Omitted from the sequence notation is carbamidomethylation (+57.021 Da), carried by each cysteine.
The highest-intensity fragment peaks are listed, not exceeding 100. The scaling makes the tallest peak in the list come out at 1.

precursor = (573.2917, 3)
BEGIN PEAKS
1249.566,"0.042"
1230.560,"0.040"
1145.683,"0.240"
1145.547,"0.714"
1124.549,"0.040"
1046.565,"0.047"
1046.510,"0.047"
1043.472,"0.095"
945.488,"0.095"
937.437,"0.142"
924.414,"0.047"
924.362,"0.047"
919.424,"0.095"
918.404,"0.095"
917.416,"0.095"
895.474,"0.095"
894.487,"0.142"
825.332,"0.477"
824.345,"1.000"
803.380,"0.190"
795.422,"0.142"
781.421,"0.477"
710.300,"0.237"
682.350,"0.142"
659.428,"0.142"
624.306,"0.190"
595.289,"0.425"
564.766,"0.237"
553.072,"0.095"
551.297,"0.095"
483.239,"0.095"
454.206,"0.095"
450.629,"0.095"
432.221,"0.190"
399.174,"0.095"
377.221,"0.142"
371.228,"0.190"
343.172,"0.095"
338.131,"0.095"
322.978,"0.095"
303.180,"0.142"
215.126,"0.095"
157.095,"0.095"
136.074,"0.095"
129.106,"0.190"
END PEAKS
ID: VNEKPNVINDYEAGR
Reliability: 90%
Formula: C73H116N22O26 | Bond coverage: 8 of 14 | Neutral mass: 1716.853 Da
Fragment matches:
imm Y	136.074
y3	303.180
y4	432.221
y5	595.289
y11²⁺	624.306
b6	682.350
y6	710.300
b7	781.421
y7	824.345
b8	894.487
y8-H2O	919.424
y8	937.437
y11-NH3	1230.560

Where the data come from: Sample details: organism: Schwanniomyces etchellsii; strain: CECT 11406; material: yeast cells. Cleavage enzyme: trypsin. Instrument | TripleTOF 6600+.